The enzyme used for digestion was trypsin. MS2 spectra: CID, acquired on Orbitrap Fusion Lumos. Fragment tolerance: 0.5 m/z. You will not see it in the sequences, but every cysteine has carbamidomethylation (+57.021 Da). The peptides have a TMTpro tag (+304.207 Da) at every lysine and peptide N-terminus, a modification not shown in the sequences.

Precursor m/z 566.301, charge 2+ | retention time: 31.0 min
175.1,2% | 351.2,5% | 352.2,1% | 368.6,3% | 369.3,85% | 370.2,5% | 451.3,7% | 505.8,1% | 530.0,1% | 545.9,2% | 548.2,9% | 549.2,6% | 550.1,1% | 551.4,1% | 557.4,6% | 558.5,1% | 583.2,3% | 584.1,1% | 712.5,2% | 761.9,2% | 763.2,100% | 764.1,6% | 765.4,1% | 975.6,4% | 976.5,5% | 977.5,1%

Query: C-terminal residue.
R (arginine).

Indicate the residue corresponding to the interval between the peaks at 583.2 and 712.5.
The gap amounts to 129.3; the matching residue is glutamate (E) at residue mass 129.0.

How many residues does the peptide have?
It has 7 residues.

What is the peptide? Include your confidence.
DEVDPPR
Confidence in the match: 95%

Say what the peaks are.
* 175.1 = y1
* 351.2 = y3-H2O
* 369.3 = y3
* 370.2 = y3 M+1
* 557.4 = precursor-H2O^2
* 583.2 = y5
* 712.5 = y6
* 763.2 = b4
* 764.1 = b4 M+1

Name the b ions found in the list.
b4.

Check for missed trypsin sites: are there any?
Zero missed sites.